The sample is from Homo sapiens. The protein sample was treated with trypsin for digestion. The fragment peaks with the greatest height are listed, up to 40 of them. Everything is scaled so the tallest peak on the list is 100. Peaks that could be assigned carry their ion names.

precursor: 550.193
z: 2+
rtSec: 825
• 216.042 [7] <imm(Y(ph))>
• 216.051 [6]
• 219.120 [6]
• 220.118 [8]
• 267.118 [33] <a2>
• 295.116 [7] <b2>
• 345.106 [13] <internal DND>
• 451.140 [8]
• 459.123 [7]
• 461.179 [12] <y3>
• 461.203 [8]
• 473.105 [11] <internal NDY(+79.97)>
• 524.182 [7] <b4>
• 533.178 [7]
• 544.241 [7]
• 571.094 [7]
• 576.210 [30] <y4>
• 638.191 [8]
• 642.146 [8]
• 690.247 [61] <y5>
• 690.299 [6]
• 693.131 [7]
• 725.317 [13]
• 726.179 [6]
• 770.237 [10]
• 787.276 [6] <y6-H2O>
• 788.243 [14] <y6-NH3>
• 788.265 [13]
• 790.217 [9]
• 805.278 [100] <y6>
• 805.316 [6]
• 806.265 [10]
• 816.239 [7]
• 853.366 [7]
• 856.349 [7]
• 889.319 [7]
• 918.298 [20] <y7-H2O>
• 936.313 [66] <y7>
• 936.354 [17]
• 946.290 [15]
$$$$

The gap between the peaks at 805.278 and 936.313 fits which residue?
The spacing comes out at 131.035. That corresponds to methionine (M), residue mass 131.040.

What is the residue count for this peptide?
It contains 8 residues.

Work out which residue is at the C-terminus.
K = lysine.

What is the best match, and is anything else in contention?
YMDNDY(+79.97)AK, 99%

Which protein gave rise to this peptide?
Gamma-soluble NSF attachment protein (NAPG, Q99747), residues 261 to 268.

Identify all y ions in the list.
y3, y4, y5, y6 and y7.